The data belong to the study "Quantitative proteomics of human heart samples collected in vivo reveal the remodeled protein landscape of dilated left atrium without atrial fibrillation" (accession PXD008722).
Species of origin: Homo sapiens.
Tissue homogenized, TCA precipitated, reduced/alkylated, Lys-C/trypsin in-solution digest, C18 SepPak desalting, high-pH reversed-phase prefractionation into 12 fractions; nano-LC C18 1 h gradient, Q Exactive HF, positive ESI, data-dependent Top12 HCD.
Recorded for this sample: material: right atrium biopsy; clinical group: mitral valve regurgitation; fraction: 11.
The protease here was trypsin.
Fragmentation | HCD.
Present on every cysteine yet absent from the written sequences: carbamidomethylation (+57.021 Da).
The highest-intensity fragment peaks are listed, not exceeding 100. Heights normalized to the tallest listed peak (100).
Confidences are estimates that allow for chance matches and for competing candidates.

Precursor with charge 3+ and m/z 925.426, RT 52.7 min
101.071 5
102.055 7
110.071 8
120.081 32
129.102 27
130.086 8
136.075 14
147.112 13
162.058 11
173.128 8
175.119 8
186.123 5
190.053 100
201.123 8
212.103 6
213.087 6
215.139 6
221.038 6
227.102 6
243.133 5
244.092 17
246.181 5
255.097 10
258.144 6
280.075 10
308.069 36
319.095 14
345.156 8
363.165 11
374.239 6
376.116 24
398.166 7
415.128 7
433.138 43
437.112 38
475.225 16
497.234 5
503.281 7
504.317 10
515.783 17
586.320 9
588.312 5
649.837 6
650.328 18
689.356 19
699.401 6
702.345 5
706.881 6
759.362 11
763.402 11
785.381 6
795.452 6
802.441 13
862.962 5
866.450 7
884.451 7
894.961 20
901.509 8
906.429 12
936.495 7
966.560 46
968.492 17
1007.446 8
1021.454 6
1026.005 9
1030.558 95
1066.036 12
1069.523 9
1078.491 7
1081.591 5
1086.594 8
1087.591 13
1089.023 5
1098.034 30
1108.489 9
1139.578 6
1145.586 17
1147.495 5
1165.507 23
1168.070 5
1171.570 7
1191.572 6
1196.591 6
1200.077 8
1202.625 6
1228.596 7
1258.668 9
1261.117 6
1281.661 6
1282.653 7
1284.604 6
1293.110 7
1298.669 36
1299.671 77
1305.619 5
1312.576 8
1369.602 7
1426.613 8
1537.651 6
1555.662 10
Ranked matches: {"(ac)-M(ox)EGGFGSDFGGSGSGKLDPGLIM(ox)EQVK": "near certain"}
Formula: C118H184N30O43S2
Monoisotopic mass: 2773.2575 Da
Intensity explained: 55%
Backbone bonds with an ion: 18 of 26
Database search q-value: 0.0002
From protein: Mitochondrial import inner membrane translocase subunit Tim13 (TIMM13, Q9Y5L4)
Precursor neutral mass: 2773.256 Da
Assigned peaks:
y1 147.112
y2 246.181
y3 374.239
y4 503.281
y6 763.402
y9 1030.558
y9(2+) 515.783
y10 1145.586
y11 1258.668
y17(2+) 866.450
y18(2+) 894.961
y19(2+) 968.492
y20(2+) 1026.005
y21(2+) 1069.523
y22(2+) 1098.034
y23(2+) 1171.570
y24(2+) 1200.077
y25(2+) 1228.596
y26(2+) 1293.110
b1 190.053
b2 319.095
b3 376.116
b4 433.138
y1-18 129.102
y1-17 130.086
y5-64 586.320
y6-64 699.401
y9-64 966.560
y10-64 1081.591
y18-64(2+) 862.962
y19-64(2+) 936.495
y22-64(2+) 1066.036
y22-18(2+) 1089.023
y24-17(2+) 1191.572
y25-64(2+) 1196.591
y26-64(2+) 1261.117
y26-17(2+) 1284.604
b2-64 255.097
b4-18 415.128
a1 162.058
int(GK) 186.123
int(DP) 213.087
int(EGG) 244.092
immonium Q 101.071
immonium E 102.055
immonium F 120.081